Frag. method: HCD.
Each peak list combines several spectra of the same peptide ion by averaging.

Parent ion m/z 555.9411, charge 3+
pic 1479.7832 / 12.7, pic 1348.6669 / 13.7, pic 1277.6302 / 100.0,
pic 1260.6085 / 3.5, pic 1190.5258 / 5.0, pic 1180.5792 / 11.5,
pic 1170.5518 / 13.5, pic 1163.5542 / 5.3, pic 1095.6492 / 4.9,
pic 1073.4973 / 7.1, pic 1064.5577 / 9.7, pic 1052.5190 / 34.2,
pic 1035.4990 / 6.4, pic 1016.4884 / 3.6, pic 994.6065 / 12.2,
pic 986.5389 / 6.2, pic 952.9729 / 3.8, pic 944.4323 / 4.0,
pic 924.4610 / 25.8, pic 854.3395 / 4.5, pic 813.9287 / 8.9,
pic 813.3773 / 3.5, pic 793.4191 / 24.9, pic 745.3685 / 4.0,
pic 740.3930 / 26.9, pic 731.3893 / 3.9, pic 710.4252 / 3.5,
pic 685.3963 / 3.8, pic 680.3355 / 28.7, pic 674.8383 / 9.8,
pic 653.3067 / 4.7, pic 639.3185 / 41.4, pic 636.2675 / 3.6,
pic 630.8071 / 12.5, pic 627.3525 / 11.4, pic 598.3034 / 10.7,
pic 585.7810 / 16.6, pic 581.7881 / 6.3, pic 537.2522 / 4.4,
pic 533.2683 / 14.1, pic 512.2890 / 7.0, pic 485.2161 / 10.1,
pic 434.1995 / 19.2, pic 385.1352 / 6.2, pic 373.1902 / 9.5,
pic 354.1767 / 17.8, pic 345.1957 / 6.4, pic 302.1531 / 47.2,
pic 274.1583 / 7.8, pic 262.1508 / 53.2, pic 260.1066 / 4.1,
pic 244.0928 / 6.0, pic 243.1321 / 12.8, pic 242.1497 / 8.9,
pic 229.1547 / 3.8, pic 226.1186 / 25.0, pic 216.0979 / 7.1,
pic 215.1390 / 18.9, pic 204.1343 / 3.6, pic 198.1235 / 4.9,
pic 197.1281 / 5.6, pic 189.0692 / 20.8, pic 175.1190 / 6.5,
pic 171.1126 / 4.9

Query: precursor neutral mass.
In daltons, 1664.801, from (m/z − 1.00728) × 3.

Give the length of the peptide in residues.
Its length is 15 residues.

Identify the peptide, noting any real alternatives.
M[+15.9949]GIAPQQMLFVGDSR - 0.98

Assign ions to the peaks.
1277.6302: y11 | 262.1508: y2 | 639.3185: y11++ | 1052.5190: y9 | 680.3355: y6 | 924.4610: y8 | 226.1186: int PQ | 793.4191: y7 | 434.1995: y4 | 354.1767: int PQQ | 533.2683: y5 | 1348.6669: y12 | 630.8071: y11-NH3++ | 1180.5792: y10 | 598.3034: int PQQML | 485.2161: int PQQM | 674.8383: y12++ | 373.1902: int QML | 242.1497: int GIA | 175.1190: y1 | 1035.4990: y9-NH3 | 581.7881: y10-H2O++ | 1163.5542: y10-NH3 | 171.1126: int GI | 198.1235: int PQ-CO | 260.1066: int QM | 745.3685: int PQQMLF | 1260.6085: y11-NH3

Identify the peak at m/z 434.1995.
The peak at m/z 434.1995 is the ion y4, which here means the last 4 residues (GDSR), charge 1+.

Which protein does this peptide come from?
Phosphoglycolate phosphatase (gph, P32662), residues 180 to 194.

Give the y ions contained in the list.
y1, y2, y4, y5, y6, y7, y8, y9, y10, y11 and y12.